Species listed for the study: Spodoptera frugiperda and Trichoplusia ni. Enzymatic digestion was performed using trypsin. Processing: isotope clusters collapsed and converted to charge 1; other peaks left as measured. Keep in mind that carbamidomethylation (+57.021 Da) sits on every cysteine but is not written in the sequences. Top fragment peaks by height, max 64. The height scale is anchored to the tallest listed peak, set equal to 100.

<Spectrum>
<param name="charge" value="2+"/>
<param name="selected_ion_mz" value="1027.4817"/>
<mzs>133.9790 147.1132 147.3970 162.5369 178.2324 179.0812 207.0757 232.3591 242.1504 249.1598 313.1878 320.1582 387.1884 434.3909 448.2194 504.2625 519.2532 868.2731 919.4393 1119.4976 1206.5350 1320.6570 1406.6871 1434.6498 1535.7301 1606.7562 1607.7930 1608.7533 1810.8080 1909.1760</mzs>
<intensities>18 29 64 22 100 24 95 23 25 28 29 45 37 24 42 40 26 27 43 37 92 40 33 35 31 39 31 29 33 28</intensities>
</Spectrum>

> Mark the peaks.
147.1132 = y1; 504.2625 = y4; 919.4393 = y8; 1119.4976 = y10; 1206.5350 = y11; 1434.6498 = y13; 1535.7301 = y14; 1606.7562 = y15; 207.0757 = b1; 320.1582 = b2; 448.2194 = b3; 519.2532 = b4; 387.1884 = y3-H2O; 179.0812 = a1; 242.1504 = int IQ; 313.1878 = int IQA

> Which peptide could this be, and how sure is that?
[+43.0058]-YIQATDLSEASQEAVEEK
How sure: 0.90

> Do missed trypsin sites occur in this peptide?
None were missed.

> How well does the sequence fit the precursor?
The calculated m/z comes out at 1027.4817, for an error of 0.0 ppm.